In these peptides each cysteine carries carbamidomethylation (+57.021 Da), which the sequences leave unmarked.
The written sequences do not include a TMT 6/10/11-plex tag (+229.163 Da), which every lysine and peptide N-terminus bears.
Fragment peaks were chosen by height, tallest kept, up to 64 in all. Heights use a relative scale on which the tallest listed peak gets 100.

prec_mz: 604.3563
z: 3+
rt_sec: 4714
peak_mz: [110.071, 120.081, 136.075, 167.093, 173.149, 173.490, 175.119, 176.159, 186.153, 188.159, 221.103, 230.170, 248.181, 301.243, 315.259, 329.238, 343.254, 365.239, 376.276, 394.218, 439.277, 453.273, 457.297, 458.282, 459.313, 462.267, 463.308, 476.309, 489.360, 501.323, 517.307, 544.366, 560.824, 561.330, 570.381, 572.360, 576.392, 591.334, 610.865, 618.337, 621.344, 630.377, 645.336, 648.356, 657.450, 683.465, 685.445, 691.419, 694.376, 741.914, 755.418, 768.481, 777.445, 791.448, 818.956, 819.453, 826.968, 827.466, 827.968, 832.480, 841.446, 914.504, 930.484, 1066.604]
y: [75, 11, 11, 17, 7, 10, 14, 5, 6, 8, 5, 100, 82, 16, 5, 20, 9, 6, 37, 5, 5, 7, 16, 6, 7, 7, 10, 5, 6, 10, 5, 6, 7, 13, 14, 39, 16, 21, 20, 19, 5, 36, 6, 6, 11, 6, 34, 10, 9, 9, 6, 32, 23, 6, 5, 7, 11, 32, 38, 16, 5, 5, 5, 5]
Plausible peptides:
1. VFN[Deamidated]GKDDISK (prob. 99%)
Elemental formula: C73[13C]12H138N15[15N]3O24 | Calculated mass: 1810.0445 Da | Precursor mass error: +1.4 ppm | Bonds covered: 8 of 9 | From protein: Platelet glycoprotein 4 (CD36, A0A0B8RW07) | Protein positions: 214-223 | Protein's organism: Sus scrofa | Measured neutral mass: 1810.047 Da | Stretches of unproven order: K5-D6
Fragment matches:
120.081 imm(F)
230.170 whole tag
301.243 a(1)
329.238 b(1)
376.276 y(1)
463.308 y(2)
476.309 b(2)
560.824 b(6)^2
576.392 y(3)
591.334 b(3)
610.865 y(7)^2
618.337 b(7)^2
645.336 N[Deamidated]GKD internal
648.356 b(4)
691.419 y(4)
741.914 y(9)^2

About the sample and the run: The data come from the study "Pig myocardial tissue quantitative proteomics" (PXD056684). Sample from Sus scrofa domesticus. The sample: strain: Large White; material: myocardial tissue. Digestion protease: trypsin. Mass spectrometer: Orbitrap Fusion. Fragmentation method: HCD.